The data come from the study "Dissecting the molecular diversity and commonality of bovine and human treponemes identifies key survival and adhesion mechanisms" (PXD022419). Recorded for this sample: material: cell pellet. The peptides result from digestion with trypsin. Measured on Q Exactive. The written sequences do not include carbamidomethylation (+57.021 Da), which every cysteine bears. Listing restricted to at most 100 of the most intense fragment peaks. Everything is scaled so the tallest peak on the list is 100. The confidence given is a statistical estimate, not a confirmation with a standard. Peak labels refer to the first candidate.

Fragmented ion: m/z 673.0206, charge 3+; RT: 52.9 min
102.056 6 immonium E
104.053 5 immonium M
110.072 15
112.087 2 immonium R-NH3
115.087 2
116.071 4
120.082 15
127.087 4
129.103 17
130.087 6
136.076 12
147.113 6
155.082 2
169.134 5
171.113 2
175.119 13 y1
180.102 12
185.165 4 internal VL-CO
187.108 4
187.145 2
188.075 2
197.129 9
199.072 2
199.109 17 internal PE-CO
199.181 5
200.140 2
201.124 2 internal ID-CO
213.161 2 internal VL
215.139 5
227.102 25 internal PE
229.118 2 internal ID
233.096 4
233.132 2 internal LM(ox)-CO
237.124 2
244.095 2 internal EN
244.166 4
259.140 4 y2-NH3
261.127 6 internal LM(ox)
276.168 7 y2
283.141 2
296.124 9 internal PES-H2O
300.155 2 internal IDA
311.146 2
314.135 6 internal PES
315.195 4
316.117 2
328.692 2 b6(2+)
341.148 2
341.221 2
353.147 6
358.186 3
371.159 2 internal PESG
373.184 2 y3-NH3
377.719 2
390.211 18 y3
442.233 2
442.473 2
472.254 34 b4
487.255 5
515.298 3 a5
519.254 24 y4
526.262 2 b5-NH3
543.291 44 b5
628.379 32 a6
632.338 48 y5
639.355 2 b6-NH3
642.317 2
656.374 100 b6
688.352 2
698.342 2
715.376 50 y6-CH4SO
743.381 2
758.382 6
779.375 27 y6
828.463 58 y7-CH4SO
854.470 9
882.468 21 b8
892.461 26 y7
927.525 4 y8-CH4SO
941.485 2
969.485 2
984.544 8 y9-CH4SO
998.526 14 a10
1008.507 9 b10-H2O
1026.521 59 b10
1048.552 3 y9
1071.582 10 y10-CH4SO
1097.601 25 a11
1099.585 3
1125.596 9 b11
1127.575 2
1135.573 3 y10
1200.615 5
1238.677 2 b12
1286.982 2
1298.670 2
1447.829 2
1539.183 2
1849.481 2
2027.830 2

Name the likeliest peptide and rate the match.
- SRIDALPESGVLM(ox)LENTR, probability 99%

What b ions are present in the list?
b4, b5, b6, b8, b10, b11 and b12.

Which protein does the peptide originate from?
Phosphoglycerate kinase (pgk, A0A0B7GTT2, Treponema phagedenis), residues 119 to 136.